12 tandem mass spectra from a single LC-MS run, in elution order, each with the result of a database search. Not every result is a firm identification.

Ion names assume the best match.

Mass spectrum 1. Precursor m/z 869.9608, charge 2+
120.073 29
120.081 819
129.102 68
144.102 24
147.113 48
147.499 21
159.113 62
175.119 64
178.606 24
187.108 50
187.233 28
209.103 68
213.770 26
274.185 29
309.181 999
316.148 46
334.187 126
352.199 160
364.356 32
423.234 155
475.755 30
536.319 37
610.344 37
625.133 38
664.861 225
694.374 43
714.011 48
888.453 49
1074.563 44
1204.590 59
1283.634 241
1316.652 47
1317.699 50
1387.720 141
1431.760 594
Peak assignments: 147.113 [y1 +K], 694.374 [y6], 888.453 [y8 +GH], 1074.563 [y10 +SV], 1387.720 [y13 +ALE], 352.199 [b3 +ITH], 423.234 [b4 +A], 536.319 [b5 +L], 129.102 [y1-18], 334.187 [b3-18], 316.148 [internal ESV], 120.081 [F immonium]
Candidate peptides:
1. ITHALESVGHSAEFLK, 0.90

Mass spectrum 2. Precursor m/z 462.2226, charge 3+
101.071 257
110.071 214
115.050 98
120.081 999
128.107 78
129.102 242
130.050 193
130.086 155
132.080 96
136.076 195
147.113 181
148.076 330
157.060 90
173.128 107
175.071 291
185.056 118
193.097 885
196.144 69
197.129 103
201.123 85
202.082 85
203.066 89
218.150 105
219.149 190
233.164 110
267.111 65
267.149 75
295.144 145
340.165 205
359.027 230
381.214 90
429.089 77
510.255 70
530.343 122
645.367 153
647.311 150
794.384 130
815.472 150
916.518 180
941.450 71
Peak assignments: 147.113 [y1 +K], 218.150 [y2 +A], 381.214 [y3 +Y], 510.255 [y4 +E], 647.311 [y5 +H], 794.384 [y6 +F], 941.450 [y7 +F], 203.066 [b2 +DS], 129.102 [y1-18], 130.086 [y1-17], 201.123 [y2-17], 185.056 [b2-18], 175.071 [a2], 267.111 [internal HE], 267.149 [internal FF-28], 295.144 [internal FF], 101.071 [Q immonium], 110.071 [H immonium], 120.081 [F immonium], 136.076 [Y immonium]
Candidate peptides:
1. DSQLFFHEYAK, 0.99

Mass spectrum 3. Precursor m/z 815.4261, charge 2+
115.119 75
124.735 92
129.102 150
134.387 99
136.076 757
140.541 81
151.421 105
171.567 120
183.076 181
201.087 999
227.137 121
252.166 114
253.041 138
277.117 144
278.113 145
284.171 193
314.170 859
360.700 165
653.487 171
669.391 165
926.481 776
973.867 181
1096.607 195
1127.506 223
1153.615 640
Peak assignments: 284.171 [y2 +HK], 926.481 [y8], 1153.615 [y11 +GGI], 201.087 [b2 +EA], 314.170 [b3 +L], 129.102 [y1-18], 183.076 [b2-18], 278.113 [internal YGG], 136.076 [Y immonium]
Candidate peptides:
1. EALYGGIAC[Carbamidomethyl]ANLLHK, 0.90

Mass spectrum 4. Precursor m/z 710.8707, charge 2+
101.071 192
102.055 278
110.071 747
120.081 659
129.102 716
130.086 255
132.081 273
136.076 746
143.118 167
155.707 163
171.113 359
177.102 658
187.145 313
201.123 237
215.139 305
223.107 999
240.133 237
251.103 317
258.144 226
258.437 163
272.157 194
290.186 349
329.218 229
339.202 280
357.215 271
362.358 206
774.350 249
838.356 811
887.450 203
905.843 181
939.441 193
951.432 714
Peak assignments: 838.356 [y8], 951.432 [y9 +L], 171.113 [b2 +LG], 258.144 [b3 +S], 357.215 [b4 +V], 129.102 [y1-18], 130.086 [y1-17], 240.133 [b3-18], 339.202 [b4-18], 143.118 [a2], 329.218 [a4], 102.055 [E immonium]
Candidate peptides:
1. LGSVLLSDVEM[Oxidation]GGK, 0.90

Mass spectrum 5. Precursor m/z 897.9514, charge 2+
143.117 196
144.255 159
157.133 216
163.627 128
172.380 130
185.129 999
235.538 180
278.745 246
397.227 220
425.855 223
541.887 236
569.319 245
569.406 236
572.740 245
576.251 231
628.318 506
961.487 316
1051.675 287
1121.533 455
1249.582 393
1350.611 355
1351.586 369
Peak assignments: 628.318 [y6], 961.487 [y9 +GYI], 1121.533 [y10 +C[Carbamidomethyl]], 1249.582 [y12 +GA], 1350.611 [y13 +T], 185.129 [b2 +AL], 157.133 [a2]
Candidate peptides:
1. ALLFTGAC[Carbamidomethyl]GYIGSHTAR, 0.90

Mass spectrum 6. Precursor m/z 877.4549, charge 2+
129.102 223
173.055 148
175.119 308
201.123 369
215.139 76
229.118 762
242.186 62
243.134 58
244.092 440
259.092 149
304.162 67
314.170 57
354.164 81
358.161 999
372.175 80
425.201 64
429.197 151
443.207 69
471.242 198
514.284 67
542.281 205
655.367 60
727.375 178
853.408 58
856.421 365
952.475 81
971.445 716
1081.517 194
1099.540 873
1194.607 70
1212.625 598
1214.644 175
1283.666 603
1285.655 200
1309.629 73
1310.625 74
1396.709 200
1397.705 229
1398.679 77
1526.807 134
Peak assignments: 175.119 [y1 +R], 304.162 [y2 +E], 727.375 [y5 +YFI], 856.421 [y6 +E], 971.445 [y7 +D], 1099.540 [y8 +K], 1212.625 [y9 +L], 1283.666 [y10 +A], 229.118 [b2 +VE], 358.161 [b3 +E], 471.242 [b4 +I], 542.281 [b5 +A], 655.367 [b6 +L], 1194.607 [y9-18], 201.123 [a2], 514.284 [a5], 215.139 [internal EI-28], 242.186 [internal LK], 243.134 [internal EI], 259.092 [internal EE], 314.170 [internal EIA], 354.164 [internal EEI-18], 372.175 [internal EEI]
Candidate peptides:
1. VEEIALKDEYFIER, 0.99

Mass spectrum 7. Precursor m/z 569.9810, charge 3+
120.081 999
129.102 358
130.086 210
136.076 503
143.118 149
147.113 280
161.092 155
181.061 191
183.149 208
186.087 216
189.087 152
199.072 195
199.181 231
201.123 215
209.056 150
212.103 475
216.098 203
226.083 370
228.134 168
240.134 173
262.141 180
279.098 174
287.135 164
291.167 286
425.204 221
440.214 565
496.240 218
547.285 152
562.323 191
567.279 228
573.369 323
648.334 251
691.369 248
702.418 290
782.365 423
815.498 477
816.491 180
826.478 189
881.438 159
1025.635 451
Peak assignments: 147.113 [y1 +K], 573.369 [y5], 702.418 [y6 +E], 815.498 [y7 +L], 1025.635 [y9 +PI], 129.102 [y1-18], 130.086 [y1-17], 562.323 [y10-17^2], 226.083 [b2-18], 216.098 [a2], 440.214 [internal PNLD]
Candidate peptides:
1. ENPNLDPILEGIQKK, 0.45
2. ENPNLDPILEGLQKK, 0.45
Mass alone cannot separate the I and L versions.
Probable co-eluting peptide: YDANITFVSQAAYDK (3+), giving 262.141 [y2], 279.098 [b2], 425.204 [y3], 496.240 [y4], 567.279 [y5], 782.365 [y7], 881.438 [y8]

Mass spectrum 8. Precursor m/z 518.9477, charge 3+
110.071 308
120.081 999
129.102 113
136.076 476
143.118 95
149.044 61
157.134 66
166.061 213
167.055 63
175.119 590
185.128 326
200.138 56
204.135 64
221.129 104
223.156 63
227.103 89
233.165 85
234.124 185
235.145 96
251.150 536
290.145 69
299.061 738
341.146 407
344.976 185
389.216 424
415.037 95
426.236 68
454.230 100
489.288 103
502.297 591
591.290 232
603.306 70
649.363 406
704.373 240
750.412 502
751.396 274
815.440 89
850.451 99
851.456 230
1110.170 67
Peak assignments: 175.119 [y1 +R], 290.145 [y2 +D], 389.216 [y3 +V], 502.297 [y4 +I], 649.363 [y5 +F], 750.412 [y6 +T], 851.456 [y7 +T], 426.236 [y7^2], 251.150 [b2 +LH], 591.290 [b5 +PEN], 704.373 [b6 +L], 223.156 [a2], 227.103 [internal PE], 341.146 [internal PEN], 454.230 [internal PENL], 110.071 [H immonium], 120.081 [F immonium]
Candidate peptides:
1. LHPENLTTFIVDR, 0.99

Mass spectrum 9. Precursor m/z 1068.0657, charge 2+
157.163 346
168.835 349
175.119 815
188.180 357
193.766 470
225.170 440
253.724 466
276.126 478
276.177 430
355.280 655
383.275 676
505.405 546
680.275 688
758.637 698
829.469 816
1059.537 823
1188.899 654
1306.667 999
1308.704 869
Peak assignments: 175.119 [y1 +R], 1306.667 [y12], 383.275 [b3 +RLI], 829.469 [b7], 355.280 [a3], 1059.537 [parent-17^2]
Candidate peptides:
1. RLIPGYEAPSILTYSANNR, 0.60

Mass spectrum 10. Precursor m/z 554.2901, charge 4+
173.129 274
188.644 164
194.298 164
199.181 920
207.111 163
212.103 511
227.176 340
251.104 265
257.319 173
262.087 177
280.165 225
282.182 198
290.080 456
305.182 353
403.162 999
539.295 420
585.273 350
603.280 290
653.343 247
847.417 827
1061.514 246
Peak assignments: 305.182 [y3 +SAK], 539.295 [y5 +PH], 653.343 [y6 +N], 847.417 [y8 +GH], 1061.514 [y10 +DV], 290.080 [b2 +C[Carbamidomethyl]E], 403.162 [b3 +L], 603.280 [b5 +LS], 585.273 [b5-18], 262.087 [a2], 199.181 [internal LL-28], 212.103 [internal PN], 227.176 [internal LL]
Candidate peptides:
1. C[Carbamidomethyl]ELLSPNILIDVGHNPHSAK, 0.90

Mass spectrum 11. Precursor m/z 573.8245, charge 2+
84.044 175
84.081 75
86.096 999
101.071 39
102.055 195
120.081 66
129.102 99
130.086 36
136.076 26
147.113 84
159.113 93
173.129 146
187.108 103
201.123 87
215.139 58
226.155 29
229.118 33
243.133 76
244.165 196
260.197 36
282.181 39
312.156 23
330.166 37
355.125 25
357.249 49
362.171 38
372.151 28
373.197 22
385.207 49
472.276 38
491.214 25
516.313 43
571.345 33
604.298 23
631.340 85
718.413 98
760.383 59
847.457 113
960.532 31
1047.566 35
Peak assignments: 147.113 [y1 +K], 244.165 [y2 +P], 357.249 [y3 +L], 472.276 [y4 +D], 571.345 [y5 +V], 718.413 [y6 +F], 847.457 [y7 +E], 960.532 [y8 +I], 1047.566 [y9 +S], 187.108 [b2 +VS], 129.102 [y1-18], 130.086 [y1-17], 226.155 [y2-18], 282.181 [b3-18], 159.113 [a2], 173.129 [internal SI-28], 201.123 [internal SI], 215.139 [internal IE-28], 229.118 [internal DL], 243.133 [internal IE], 312.156 [internal SIE-18], 330.166 [internal SIE], 362.171 [internal FVD], 491.214 [internal EFVD], 84.044 [E-18 immonium], 84.081 [K-17 immonium], 86.096 [L/I immonium], 102.055 [E immonium], 120.081 [F immonium]
Candidate peptides:
1. VSIEFVDLPK, 0.99
Probable co-eluting peptide: LGVDIESLEEDGAQIK (3+), giving 260.197 [y2], 385.207 [b4], 516.313 [y5], 631.340 [y6], 760.383 [y7]

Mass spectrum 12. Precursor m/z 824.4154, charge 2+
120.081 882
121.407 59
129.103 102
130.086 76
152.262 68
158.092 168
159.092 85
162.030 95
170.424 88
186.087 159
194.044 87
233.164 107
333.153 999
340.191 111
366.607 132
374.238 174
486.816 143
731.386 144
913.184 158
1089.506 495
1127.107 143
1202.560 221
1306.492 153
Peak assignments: 374.238 [y3 +NLK], 731.386 [y6 +DEI], 1089.506 [y9 +END], 186.087 [b2 +NA], 333.153 [b3 +F], 129.103 [y1-18], 130.086 [y1-17], 158.092 [a2], 120.081 [F immonium]
Candidate peptides:
1. NAFILENDDEINLK, 0.90

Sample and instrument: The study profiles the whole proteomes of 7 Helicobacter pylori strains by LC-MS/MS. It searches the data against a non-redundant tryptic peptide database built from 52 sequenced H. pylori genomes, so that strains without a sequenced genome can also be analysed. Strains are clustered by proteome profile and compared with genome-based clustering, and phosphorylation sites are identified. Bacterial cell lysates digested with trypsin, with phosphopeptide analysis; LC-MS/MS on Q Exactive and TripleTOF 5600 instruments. Recorded for this sample: organism: Helicobacter pylori. enzyme=trypsin.